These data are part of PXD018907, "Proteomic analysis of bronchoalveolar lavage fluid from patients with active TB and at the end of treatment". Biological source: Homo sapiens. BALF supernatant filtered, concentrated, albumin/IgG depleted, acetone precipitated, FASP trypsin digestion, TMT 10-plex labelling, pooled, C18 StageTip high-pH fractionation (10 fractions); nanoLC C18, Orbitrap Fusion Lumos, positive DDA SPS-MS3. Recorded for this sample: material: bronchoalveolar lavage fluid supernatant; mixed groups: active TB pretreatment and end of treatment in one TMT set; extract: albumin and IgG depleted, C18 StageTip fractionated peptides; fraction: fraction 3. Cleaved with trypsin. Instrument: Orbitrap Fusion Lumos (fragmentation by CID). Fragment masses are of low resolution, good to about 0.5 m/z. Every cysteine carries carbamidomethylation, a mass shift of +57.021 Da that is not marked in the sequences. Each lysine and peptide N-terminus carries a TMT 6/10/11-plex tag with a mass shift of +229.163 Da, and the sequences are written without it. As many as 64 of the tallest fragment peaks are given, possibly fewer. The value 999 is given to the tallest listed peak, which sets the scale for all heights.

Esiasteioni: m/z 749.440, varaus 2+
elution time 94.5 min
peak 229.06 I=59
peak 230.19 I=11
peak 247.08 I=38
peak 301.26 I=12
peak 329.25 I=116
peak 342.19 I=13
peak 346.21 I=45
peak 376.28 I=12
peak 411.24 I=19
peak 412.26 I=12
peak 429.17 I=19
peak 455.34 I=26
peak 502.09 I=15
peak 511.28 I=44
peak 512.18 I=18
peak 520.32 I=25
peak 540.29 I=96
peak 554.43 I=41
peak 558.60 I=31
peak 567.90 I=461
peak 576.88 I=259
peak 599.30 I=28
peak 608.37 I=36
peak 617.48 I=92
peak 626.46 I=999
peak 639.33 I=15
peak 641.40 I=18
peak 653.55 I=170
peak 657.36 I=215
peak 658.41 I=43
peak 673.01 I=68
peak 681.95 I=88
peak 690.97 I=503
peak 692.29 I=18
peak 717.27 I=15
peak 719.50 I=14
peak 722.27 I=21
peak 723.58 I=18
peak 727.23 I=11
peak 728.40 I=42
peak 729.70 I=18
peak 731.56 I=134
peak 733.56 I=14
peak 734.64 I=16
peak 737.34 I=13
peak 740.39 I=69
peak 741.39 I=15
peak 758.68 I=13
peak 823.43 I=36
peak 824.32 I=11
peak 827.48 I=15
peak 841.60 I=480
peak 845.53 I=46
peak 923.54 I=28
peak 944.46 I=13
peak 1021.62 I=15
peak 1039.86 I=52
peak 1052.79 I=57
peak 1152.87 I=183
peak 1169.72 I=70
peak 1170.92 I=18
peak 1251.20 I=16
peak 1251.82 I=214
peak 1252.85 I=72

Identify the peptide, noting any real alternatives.
VPQVSTPTLVEV
Match confidence: confident
Other candidates: none

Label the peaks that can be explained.
229.06 is y2-H2O | 247.08 is y2 | 329.25 is b1 | 346.21 is y3 | 554.43 is b3 | 653.55 is b4 | 657.36 is y6 | 658.41 is y6 isotope | 823.43 is b6-H2O | 824.32 is b6-H2O isotope | 841.60 is b6 | 845.53 is y8 | 1039.86 is b8 | 1152.87 is b9 | 1169.72 is y11 | 1170.92 is y11 isotope | 1251.82 is b10 | 1252.85 is b10 isotope

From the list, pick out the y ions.
y2, y3, y6, y8 and y11.

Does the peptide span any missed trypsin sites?
No site was missed.

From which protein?
Albumin (ALB, P02768), residues 439 to 450 (shared; other genes: 1).